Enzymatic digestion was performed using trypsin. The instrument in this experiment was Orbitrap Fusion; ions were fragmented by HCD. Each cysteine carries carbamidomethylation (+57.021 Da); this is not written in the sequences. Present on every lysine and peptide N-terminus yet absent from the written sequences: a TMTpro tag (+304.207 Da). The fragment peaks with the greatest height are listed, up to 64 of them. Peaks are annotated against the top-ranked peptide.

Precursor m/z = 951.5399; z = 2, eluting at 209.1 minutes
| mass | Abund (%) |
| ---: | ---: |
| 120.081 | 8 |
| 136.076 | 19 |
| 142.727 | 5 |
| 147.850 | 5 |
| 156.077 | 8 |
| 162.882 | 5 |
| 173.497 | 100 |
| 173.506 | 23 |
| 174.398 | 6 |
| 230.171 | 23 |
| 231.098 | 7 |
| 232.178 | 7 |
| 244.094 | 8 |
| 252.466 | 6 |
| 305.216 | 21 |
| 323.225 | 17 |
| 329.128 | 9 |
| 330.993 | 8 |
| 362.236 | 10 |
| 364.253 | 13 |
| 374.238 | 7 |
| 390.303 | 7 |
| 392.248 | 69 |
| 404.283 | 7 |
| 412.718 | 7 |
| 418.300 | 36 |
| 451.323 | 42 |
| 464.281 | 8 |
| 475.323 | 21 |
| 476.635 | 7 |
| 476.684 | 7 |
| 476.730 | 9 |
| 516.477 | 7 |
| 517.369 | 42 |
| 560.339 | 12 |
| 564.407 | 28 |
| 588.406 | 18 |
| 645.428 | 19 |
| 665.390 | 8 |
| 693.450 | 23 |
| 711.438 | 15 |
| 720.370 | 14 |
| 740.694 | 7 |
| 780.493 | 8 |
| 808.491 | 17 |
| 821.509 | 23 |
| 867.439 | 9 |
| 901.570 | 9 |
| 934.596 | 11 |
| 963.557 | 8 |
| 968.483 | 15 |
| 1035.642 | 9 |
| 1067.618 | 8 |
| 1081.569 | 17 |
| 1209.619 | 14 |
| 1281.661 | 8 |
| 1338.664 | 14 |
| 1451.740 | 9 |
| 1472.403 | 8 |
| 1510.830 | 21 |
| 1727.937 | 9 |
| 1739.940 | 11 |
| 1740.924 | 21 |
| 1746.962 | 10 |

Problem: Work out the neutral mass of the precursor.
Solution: The m/z less the proton mass (1.00728), all multiplied by 2, is 1901.065 Da.

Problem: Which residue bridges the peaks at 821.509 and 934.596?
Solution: A difference of 113.087 is observed; it matches leucine or isoleucine (L/I), residue mass 113.084.

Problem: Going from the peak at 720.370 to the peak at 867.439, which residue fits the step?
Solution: That is a gap of 147.069, so it matches phenylalanine (F) (residue mass 147.068).

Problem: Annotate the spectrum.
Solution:
451.32 y1 +K
564.41 y2 +L
693.45 y3 +E
821.51 y4 +Q
934.60 y5 +L
1035.64 y6 +T
1510.83 y10
392.25 b1 +S
560.34 b3 +PA
720.37 b4 +C
867.44 b5 +F
968.48 b6 +T
1081.57 b7 +L
1338.66 b9 +QE
364.25 a1
329.13 PAC internal
120.08 imm. F
305.22 cleaved tag

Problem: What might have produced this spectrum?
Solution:
- SPACFTLQELK	99%

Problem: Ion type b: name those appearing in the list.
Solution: b1, b3, b4, b5, b6, b7 and b9.